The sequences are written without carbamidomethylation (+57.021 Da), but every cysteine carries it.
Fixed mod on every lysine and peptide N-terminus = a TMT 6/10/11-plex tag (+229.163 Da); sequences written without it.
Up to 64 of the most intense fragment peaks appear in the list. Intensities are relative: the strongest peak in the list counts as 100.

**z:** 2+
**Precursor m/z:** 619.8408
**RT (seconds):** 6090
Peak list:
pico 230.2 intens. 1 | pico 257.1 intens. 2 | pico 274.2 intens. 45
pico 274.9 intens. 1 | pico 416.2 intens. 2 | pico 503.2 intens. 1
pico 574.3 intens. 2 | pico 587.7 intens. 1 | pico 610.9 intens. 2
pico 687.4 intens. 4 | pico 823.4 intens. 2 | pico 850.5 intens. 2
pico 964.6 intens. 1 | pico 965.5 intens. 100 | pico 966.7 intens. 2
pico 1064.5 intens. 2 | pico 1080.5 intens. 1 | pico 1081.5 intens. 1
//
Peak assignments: 274.2 = y2; 823.4 = y7; 416.2 = b1; 687.4 = b4; 850.5 = b5; 965.5 = b6; 1064.5 = b7; 257.1 = y2-NH3; 966.7 = b6 13C
Candidate peptides:
#1 WSALYDVR (99%)
Modifications: only the fixed ones
Monoisotopic mass: 1237.6658 Da
Precursor mass error: +1.0 ppm
Intensity explained: 93%
Bond coverage: 5 of 7
From protein: Ubiquitin-conjugating enzyme E2 C (UBE2C, O00762)
Position in protein: 122-129
Precursor neutral mass: 1237.667 Da

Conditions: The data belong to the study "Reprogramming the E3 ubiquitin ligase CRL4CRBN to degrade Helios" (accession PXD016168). This one is from Homo sapiens. Protease: trypsin. Instrument: Orbitrap Fusion Lumos, CID. Fragment masses are of low resolution, good to about 0.5 m/z.